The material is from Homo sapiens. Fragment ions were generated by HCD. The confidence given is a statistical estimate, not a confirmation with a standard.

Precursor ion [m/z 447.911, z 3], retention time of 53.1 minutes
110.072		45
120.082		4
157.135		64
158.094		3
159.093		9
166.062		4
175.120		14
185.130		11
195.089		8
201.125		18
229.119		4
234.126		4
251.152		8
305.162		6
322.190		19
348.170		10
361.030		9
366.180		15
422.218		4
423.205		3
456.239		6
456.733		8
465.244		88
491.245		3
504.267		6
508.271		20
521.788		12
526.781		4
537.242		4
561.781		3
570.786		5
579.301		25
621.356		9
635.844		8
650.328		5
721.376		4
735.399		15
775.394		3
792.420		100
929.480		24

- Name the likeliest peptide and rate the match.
  ALDIHGNLWFR (prob. 0.99)

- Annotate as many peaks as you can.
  {"110.072": "H immonium", "120.082": "F immonium", "157.135": "a_2", "158.094": "y_1-17", "159.093": "W immonium", "175.120": "y_1", "185.130": "b_2", "195.089": "HG internal", "201.125": "LD-28 internal", "229.119": "LD internal", "251.152": "IH internal", "305.162": "y_2-17", "322.190": "y_2", "366.180": "DIH internal", "422.218": "IHGN internal", "423.205": "DIHG internal", "456.733": "y_7-17^2", "465.244": "y_7^2", "491.245": "y_3-17", "508.271": "y_3", "521.788": "y_8^2", "570.786": "y_9-17^2", "579.301": "y_9^2", "621.356": "y_4", "635.844": "y_10^2", "735.399": "y_5", "775.394": "y_6-17", "792.420": "y_6", "929.480": "y_7"}

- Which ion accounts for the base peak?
  m/z 792.420: y_6, the last 6 residues (GNLWFR), charge 1+.